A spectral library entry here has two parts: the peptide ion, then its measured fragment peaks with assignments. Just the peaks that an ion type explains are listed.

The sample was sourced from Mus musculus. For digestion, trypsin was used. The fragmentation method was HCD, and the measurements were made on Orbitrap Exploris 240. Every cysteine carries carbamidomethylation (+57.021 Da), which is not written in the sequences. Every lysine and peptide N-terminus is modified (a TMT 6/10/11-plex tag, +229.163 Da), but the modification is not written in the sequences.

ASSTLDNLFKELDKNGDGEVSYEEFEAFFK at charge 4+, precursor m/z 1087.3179
120.0805 30 immonium F
136.0754 8 immonium Y
230.1696 100 tag ion
273.2116 9 a1
301.2067 19 b1
376.2751 65 y1
388.2384 10 b2
475.2707 8 b3
523.3433 95 y2
576.3185 13 b4
670.4113 86 y3
689.4017 10 b5
741.4479 100 y4
750.7676 10 b14+++
768.4437 22 b10++
788.7777 13 b15+++
804.4286 69 b6
832.9652 23 b11++
846.1315 52 b17+++
852.4812 7 y5-H2O
870.4910 57 y5
889.5079 11 b12++
908.1528 29 b19+++
908.4853 55 b19+++ isotope
918.4715 19 b7
941.1757 16 b20+++
947.0203 78 b13++
970.1867 14 b21+++
970.5184 29 b21+++ isotope
1017.5598 48 y6
1031.5555 15 b8
1067.5552 18 b23+++
1067.8868 45 b23+++ isotope
1082.8146 8 prec-H2O++++
1083.0630 28 prec-NH3++++
1083.3129 33 prec-NH3++++ isotope
1110.5673 24 b24+++
1110.9005 60 b24+++ isotope
1146.6018 32 y7
1159.5917 10 b25+++
1178.6232 8 b9
1202.6078 18 b26+++
1202.9392 50 b26+++ isotope
1226.2848 8 b27+++
1226.6166 26 b27+++ isotope
1268.6963 9 b17++
1269.1926 18 b17++ isotope
1275.6438 33 y8
1438.7086 14 y9
1525.7389 19 y10
1810.8739 15 y13
1982.9208 8 y15
Estimated confidence: 99%

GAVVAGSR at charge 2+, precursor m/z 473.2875
112.0869 18 immonium R-NH3
158.0923 36 y1-NH3
175.1188 100 y1
230.1697 79 tag ion
245.1240 11 y2-NH3
287.1917 6 b1
302.1456 8 y3-NH3
330.2345 4 a2
358.2284 21 b2
373.1831 6 y4-NH3
390.2093 9 y4
429.3027 8 a3
457.2971 52 b3
464.2832 13 prec-H2O++
489.2793 12 y5
528.3708 8 a4
556.3653 50 b4
588.3498 10 y6
627.4021 30 b5
659.3834 6 y7
684.4226 25 b6
743.4595 7 a7
771.4603 6 b7
Estimated confidence: 99%

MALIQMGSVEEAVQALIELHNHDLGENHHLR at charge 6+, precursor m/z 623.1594
110.0711 21 immonium H
143.1176 6 internal-AV-CO
157.1332 6 internal-AL-CO
159.1125 8 internal-SV-CO
171.1124 2 internal-AV
172.1078 4 internal-QA-CO
175.1186 11 y1
183.0760 3 internal-EA-H2O
185.1281 4 internal-AL
187.1073 3 internal-SV
189.0688 3 internal-MG
199.1802 6 internal-LI-CO
200.1026 5 internal-QA
201.0867 4 internal-EA
201.1229 3 internal-VE-CO
215.1385 2 internal-IE-CO
227.1752 3 internal-LI
228.1337 6 internal-VQ
229.1180 6 internal-VE
231.0970 3 internal-EE-CO
241.0816 5 internal-EE-H2O
242.1494 4 internal-IQ
243.1336 5 internal-IE
251.1497 3 internal-LH
252.1086 6 internal-HN
258.0902 6 internal-MGS-H2O
259.0921 9 internal-EE
276.1006 3 internal-MGS
288.2026 6 y2
299.1709 5 internal-AVQ
312.1184 6 internal-EEA-H2O
313.1866 5 internal-QAL
330.1294 6 internal-EEA
356.2176 3 internal-LIE
361.2101 6 b1
380.1920 3 internal-ELH
404.2518 3 a2
425.2612 10 y3
432.2472 32 b2
488.2561 5 y8++
493.5707 3 y12+++
504.1906 2 internal-HNHD
517.3364 8 a3
531.2607 3 y13+++
545.3312 100 b3
562.3209 6 y4
611.9744 5 y15+++
614.3017 5 y10++
630.4216 3 a4
649.6678 3 y16+++
658.4149 41 b4
671.3226 6 y11++
676.3621 8 y5
731.3388 5 y12-NH3++
739.8516 15 y12++
786.4736 30 b5
796.3931 10 y13++
805.4048 3 y6
851.9099 5 y14-H2O++
852.4073 7 y14-NH3++
860.9152 11 y14++
861.4169 12 y14++ isotope
862.4265 16 y7
908.9466 4 y15-NH3++
917.4571 12 y15++
917.5176 3 b6
965.4888 3 y16-NH3++
973.9989 9 y16++
975.5092 17 y8
1001.0066 3 y17-NH3++
1009.5173 11 y17++
1043.5575 6 b8-H2O
1061.5668 4 b8
1065.0349 8 y18-NH3++
1073.5469 5 y18++
1090.5381 12 y9
1227.5967 12 y10
1324.6140 3 y11-NH3
1341.6390 10 y11
1478.6956 4 y12
Estimated confidence: 99%

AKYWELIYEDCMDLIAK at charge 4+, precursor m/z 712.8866
133.0428 12 immonium C(cam)
136.0755 16 immonium Y
159.0916 2 immonium W
199.1802 4 internal-LI-CO
201.1229 4 internal-DL-CO
227.0659 2 internal-ED-H2O
227.1749 1 internal-LI
229.1182 2 internal-DL
230.1696 13 tag ion
245.0764 2 internal-ED
247.0746 3 internal-MD
248.0696 1 internal-DC-CO
264.0832 1 internal-CM-CO
265.1178 3 internal-YE-CO
276.0646 6 internal-DC
292.0779 2 internal-CM
293.1128 5 internal-YE
301.2069 1 b1
329.7357 2 b2++
376.2753 33 y1
387.0968 4 internal-EDC-H2O
405.1075 2 internal-EDC
407.1044 8 internal-DCM
408.1399 6 internal-YED
411.2677 1 b3++
447.3124 100 y2
504.3060 5 b4++
522.1318 3 internal-DCMD
560.3962 40 y3
568.1699 2 internal-YEDC
568.8282 40 b5++
616.3643 1 b6-H2O++
625.3701 74 b6++
658.4643 2 b2
672.9062 1 b7-H2O++
673.4799 9 y4
681.9123 73 b7++
763.4434 20 b8++
788.5073 9 y5
821.5280 3 b3
827.9653 20 b9++
876.4731 2 b10-H2O++
885.4788 27 b10++
919.5485 2 y6
956.9843 1 b11-NH3++
965.4930 6 b11++
1007.6042 2 b4
1080.0237 2 b13-NH3++
1088.5267 16 b13++
1136.6508 6 b5
1249.7356 9 b6
1362.8170 6 b7
1525.8738 2 b8
1769.9504 1 b10
Estimated confidence: 99%